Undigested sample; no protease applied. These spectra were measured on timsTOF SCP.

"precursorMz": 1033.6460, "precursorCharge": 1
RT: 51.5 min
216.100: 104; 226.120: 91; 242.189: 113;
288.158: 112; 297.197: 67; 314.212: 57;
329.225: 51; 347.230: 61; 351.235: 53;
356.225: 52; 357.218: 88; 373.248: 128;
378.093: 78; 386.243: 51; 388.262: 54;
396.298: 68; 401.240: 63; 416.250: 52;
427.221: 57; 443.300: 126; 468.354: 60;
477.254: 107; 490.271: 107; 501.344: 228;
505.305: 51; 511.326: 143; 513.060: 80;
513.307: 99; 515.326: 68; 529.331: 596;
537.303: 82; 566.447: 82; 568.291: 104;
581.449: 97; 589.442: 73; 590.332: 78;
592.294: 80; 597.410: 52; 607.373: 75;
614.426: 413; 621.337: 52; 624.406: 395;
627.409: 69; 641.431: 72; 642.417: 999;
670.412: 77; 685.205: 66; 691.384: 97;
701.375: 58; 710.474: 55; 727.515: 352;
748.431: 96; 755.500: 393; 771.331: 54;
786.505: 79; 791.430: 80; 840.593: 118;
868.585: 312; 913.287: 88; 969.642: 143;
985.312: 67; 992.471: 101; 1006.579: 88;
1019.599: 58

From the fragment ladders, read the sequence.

The precursor m/z of 1033.6460 at charge 1+ translates to a neutral mass of 1032.639 Da.

b ladder from the N-terminus, baseline proton = 1.007:
b2 242.189: +241.182 = a mass that would fit K + L/I
b4 416.250: +174.061 = a mass that would fit A + C, or S + S
b5 529.331: +113.081 = L/I
b6 642.417: +113.086 = L/I
b7 755.500: +113.083 = L/I
b8 868.585: +113.085 = L/I
Remaining mass between the last b ion and MH+ - H2O: 147.05 = M(+15.99)

Putting the steps together: <241.182><174.061>LLLLM[Oxidation]. This is not a full sequence. L = Leu or Ile.

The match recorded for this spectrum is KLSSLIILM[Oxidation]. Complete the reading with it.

- KL: calculated 241.179, observed 241.182
- SS: calculated 174.064, observed 174.061
Calculated mass 1032.625 Da; observed 1032.639 Da.

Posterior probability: 0.99
Peak assignments:
242.19 → b2
288.16 → internal LSS
314.21 → internal SLI
401.24 → internal LSSL
416.25 → b4
501.34 → a5
505.31 → y4
511.33 → b5-H2O
529.33 → b5
614.43 → a6
624.41 → b6-H2O
641.43 → y6-CH4SO
642.42 → b6
727.52 → a7
755.50 → b7
840.59 → a8
868.59 → b8
969.64 → prec-CH4SO